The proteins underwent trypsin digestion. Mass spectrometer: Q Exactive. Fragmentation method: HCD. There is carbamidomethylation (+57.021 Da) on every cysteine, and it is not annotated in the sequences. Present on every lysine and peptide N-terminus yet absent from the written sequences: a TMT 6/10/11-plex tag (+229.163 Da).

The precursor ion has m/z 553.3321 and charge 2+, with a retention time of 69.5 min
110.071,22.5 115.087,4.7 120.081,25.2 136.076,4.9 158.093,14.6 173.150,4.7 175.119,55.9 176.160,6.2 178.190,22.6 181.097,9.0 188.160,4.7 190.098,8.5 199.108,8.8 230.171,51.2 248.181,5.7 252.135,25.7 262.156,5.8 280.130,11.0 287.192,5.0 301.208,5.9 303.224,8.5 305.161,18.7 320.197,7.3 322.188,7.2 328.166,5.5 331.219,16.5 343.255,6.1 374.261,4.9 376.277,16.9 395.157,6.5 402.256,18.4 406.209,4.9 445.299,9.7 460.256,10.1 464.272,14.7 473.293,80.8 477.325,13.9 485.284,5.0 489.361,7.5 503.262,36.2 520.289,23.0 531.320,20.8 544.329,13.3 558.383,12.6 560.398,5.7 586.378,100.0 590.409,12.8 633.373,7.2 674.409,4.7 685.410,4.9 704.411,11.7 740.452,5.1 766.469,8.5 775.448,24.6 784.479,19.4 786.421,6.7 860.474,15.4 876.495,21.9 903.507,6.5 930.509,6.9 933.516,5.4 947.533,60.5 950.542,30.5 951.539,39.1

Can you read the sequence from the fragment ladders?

The precursor at m/z 553.3321 with charge 2+ has a neutral mass of 1104.650 Da.

y series from the C-terminal end, starting value H2O + H+ (19.018):
y1 175.119: +156.101 = R
y2 322.188: +147.069 = F
y4 520.289: +198.101 = possibly P + T (order not shown)
y5 633.373: +113.084 = L/I
y6 704.411: +71.038 = A
y7 775.448: +71.037 = A
From the end of the y ladder to the whole peptide (MH+): 330.21 = T with the terminal +229.16

Series: b; read from: N-terminus; start: a proton (1.007):
b1 331.219: +330.212 = T with the terminal +229.16
b2 402.256: +71.037 = A
b3 473.293: +71.037 = A
b4 586.378: +113.085 = L/I
b6 784.479: +198.101 = possibly P + T (order not shown)
Remainder from the last b ion to MH+ minus water: 303.17 = possibly F + R (order not shown)

From these steps alone: TAAL[gap 198.101]FR. L stands for leucine or isoleucine, which have the same mass.

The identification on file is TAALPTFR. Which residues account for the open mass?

- PT: calculated 198.100, observed 198.101
Its calculated mass is 1104.649 Da, and the precursor gives 1104.650.

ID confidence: almost certain
Assignments:
* 175.119 = y1 +R
* 322.188 = y2 +F
* 520.289 = y4 +PT
* 633.373 = y5 +L
* 704.411 = y6 +A
* 775.448 = y7 +A
* 331.219 = b1 +T
* 402.256 = b2 +A
* 473.293 = b3 +A
* 586.378 = b4 +L
* 784.479 = b6 +PT
* 158.093 = y1-NH3
* 305.161 = y2-NH3
* 406.209 = y3-NH3
* 503.262 = y4-NH3
* 252.135 = y4-NH3²⁺
* 766.469 = b6-H2O
* 303.224 = a1
* 374.261 = a2
* 445.299 = a3
* 558.383 = a4
* 544.329 = prec-H2O²⁺
* 181.097 = PT-H2O internal
* 199.108 = PT internal
* 120.081 = immonium F
* 230.171 = tag ion